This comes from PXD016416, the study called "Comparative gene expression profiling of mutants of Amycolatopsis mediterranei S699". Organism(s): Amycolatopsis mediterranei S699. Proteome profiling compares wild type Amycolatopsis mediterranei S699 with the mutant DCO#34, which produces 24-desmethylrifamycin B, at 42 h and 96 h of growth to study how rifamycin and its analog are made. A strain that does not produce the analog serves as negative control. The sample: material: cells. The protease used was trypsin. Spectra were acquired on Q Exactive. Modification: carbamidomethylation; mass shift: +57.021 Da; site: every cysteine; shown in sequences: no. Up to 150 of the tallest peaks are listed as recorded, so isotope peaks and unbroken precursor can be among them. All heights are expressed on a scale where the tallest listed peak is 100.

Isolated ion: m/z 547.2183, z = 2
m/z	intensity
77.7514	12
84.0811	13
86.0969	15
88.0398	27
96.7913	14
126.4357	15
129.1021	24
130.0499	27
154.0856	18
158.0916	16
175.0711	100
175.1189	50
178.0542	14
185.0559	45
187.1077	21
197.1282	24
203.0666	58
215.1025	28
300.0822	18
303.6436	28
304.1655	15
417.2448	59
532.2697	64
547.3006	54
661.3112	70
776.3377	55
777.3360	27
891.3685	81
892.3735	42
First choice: DSDDEDLER - firm
PTMs: none | Chemical formula: C41H64N12O23 | Share of listed intensity explained: 72% | Bonds covered: 7 of 8 | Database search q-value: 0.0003 | Protein match: DNA-directed RNA polymerase subunit beta (rpoB, Q9L637) | Residues: 1137-1145 | Organism: Amycolatopsis mediterranei | Precursor neutral mass: 1092.422 Da
Labelled peaks: 175.1189 y1 +R, 304.1655 y2 +E, 417.2448 y3 +L, 532.2697 y4 +D, 661.3112 y5 +E, 776.3377 y6 +D, 891.3685 y7 +D, 203.0666 b2 +DS, 158.0916 y1-NH3, 185.0559 b2-H2O, 300.0822 b3-H2O, 88.0398 a1, 175.0711 a2, 86.0969 immonium L/I, 777.3360 y6+i, 892.3735 y7+i